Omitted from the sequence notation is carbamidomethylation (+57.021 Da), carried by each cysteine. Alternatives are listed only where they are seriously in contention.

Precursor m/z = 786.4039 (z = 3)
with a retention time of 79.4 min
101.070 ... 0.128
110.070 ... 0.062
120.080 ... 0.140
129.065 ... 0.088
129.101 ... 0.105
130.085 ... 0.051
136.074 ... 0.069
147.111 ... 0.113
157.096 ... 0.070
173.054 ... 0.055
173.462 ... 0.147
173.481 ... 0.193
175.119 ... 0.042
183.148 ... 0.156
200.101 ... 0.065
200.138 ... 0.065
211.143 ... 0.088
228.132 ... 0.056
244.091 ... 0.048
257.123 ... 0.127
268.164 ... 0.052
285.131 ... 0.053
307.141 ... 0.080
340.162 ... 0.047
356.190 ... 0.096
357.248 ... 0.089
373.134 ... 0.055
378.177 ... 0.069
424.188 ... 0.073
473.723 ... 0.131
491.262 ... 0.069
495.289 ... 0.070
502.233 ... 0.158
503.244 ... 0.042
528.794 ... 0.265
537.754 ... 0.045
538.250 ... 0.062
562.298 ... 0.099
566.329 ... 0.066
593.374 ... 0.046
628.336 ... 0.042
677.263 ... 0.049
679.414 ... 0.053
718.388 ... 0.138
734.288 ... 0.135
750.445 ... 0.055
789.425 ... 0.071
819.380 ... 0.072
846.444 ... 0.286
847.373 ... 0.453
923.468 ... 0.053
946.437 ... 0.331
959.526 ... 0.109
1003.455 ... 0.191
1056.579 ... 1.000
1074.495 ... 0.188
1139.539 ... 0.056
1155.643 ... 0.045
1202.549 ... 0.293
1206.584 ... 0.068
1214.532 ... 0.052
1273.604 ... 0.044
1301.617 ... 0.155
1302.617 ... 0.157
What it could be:
#1 HFYGGN[Deamidated]GIVGAQVPLGAGVALACK	0.95
Modifications: deamidation on N6
Formula: C106H165N29O30S
Intensity explained: 83%
Backbone bonds with an ion: 18 of 23
Neutral mass: 2356.190 Da
Assignments:
  101.070 Imm-Q
  110.070 Imm-H
  120.080 Imm-F
  129.065 internal GA
  129.101 y1-H2O
  130.085 y1-NH3
  136.074 Imm-Y
  147.111 y1
  157.096 internal VG
  173.054 internal GN[Deamidated]
  183.148 internal PL-CO
  200.101 internal AQ
  200.138 internal QV-CO
  211.143 internal PL
  228.132 internal QV
  257.123 internal GAQ
  268.164 internal PLG
  285.131 b2
  307.141 y2
  356.190 internal VGAQ
  378.177 y3
  424.188 b8 2+
  473.723 b9 2+
  491.262 y4
  495.289 internal PLGAGV
  502.233 b10 2+
  528.794 y11 2+
  537.754 b11 2+
  562.298 y5
  677.263 b6
  718.388 y7
  734.288 b7
  789.425 y8
  846.444 y9
  847.373 b8
  946.437 b9
  959.526 y10
  1003.455 b10
  1056.579 y11
  1074.495 b11
  1155.643 y12
  1202.549 b12
  1301.617 b13
  1302.617 b13 M+1

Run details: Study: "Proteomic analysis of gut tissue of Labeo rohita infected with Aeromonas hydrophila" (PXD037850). The origin of the sample is Labeo rohita. Recorded for this sample: material: intestine tissue; treatment: vehicle (PBS injection); time: 48 hours post infection. Enzyme: trypsin. Measured on Orbitrap Fusion (HCD).